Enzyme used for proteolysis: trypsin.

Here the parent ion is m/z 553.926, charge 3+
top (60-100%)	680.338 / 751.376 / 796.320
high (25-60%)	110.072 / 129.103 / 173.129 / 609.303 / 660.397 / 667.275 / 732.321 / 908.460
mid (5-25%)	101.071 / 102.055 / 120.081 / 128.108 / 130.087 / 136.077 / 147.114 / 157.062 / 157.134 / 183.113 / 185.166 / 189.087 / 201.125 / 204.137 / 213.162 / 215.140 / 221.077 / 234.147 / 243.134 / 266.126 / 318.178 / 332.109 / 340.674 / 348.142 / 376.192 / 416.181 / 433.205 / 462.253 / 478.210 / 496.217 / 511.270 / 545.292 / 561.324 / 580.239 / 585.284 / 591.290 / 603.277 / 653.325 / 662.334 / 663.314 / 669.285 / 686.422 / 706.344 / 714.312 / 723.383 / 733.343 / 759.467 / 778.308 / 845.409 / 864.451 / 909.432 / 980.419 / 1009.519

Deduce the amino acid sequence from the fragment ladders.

Charge 3+ and m/z 553.926 put the neutral mass of the precursor at 1658.756 Da.

y ladder, read from the C-terminal end, beginning with water plus a proton (19.018):
y1 147.114: +128.096 = K
y2 204.137: +57.023 = G
y3 318.178: +114.041 = N
y4 433.205: +115.027 = D
y5 580.239: +147.034 = M(+15.99)
y6 667.275: +87.036 = S
y7 796.320: +129.045 = E
Going from the last y ion to the whole peptide (MH+): 863.44 = unidentified residues

With a proton (1.007) as the starting point, the b ladder from the N-terminus reads:
b2 266.126: +265.119 = a gap that could be H + Q
b4 496.217: +230.091 = a gap that could be E + T, or M + V
b5 609.303: +113.086 = L/I
b6 680.338: +71.035 = A
b7 751.376: +71.038 = A
b8 864.451: +113.075 = L/I

That gives <265.119><230.091>LAALESM[+15.9949]DNGK; these steps do not settle the rest. Any L could be I.

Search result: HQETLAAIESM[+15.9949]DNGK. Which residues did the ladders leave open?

265.119: HQ, 265.117 by calculation
230.091: ET, 230.090 by calculation
Peptide mass: 1658.757 Da (calculated).

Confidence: 99%
Fragment matches:
m/z 147.114: y1
m/z 204.137: y2
m/z 318.178: y3
m/z 433.205: y4
m/z 580.239: y5
m/z 667.275: y6
m/z 796.320: y7
m/z 266.126: b2
m/z 496.217: b4
m/z 609.303: b5
m/z 680.338: b6
m/z 340.674: b6^2
m/z 751.376: b7
m/z 376.192: b7^2
m/z 864.451: b8
m/z 129.103: y1-18
m/z 130.087: y1-17
m/z 416.181: y4-17
m/z 603.277: y6-64
m/z 732.321: y7-64
m/z 778.308: y7-18
m/z 845.409: y8-64
m/z 478.210: b4-18
m/z 591.290: b5-18
m/z 662.334: b6-18
m/z 663.314: b6-17
m/z 723.383: a7
m/z 215.140: int TL
m/z 243.134: int IE
m/z 101.071: Q immonium
m/z 102.055: E immonium
m/z 110.072: H immonium